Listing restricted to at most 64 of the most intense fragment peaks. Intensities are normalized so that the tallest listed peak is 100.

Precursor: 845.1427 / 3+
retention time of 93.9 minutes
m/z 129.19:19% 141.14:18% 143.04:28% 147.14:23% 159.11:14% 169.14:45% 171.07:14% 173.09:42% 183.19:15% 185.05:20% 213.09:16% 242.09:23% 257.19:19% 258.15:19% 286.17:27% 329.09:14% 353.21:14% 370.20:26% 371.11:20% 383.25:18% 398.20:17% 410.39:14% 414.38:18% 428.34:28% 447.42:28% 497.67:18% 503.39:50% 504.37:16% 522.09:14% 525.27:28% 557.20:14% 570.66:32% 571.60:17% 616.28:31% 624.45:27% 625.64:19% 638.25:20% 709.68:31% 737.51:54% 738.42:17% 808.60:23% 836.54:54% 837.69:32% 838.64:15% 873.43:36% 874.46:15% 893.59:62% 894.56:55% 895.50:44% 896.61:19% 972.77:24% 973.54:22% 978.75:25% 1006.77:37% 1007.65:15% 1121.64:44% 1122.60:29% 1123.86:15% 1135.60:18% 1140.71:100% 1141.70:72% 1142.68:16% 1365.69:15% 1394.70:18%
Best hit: SIARPVIVGIDGSQPAVDAAIWAVK
Match confidence: secure
Mods: none | Calculated mass: 2532.4064 Da | Matched intensity: 53% | Backbone bonds with an ion: 13 of 24 | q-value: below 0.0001 | Measured neutral mass: 2532.406 Da
Fragment ions: 147.14 (y1), 503.39 (y4), 616.28 (y5), 873.43 (y8), 1140.71 (y11), 428.34 (b4), 525.27 (b5), 624.45 (b6), 737.51 (b7), 836.54 (b8), 893.59 (b9), 447.42 (b9²⁺), 1006.77 (b10), 1121.64 (b11), 129.19 (y1-H2O), 183.19 (b2-H2O), 173.09 (a2), 808.60 (a8), 159.11 (immonium W), 504.37 (y4 isotope), 738.42 (b7 isotope), 837.69 (b8 isotope), 874.46 (y8 isotope), 1007.65 (b10 isotope), 1122.60 (b11 isotope), 1141.70 (y11 isotope)

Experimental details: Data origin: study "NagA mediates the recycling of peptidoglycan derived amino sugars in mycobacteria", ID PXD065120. The sample was sourced from Mycolicibacterium smegmatis. Conditions of this sample: material: whole cells; medium: Middlebrook 7H9; time: mid-exponential phase (OD600 0.8); genotype: wild type. Proteolysis: trypsin. Instrument for these spectra: Orbitrap Fusion. Fragment masses are of low resolution, good to about 0.5 m/z.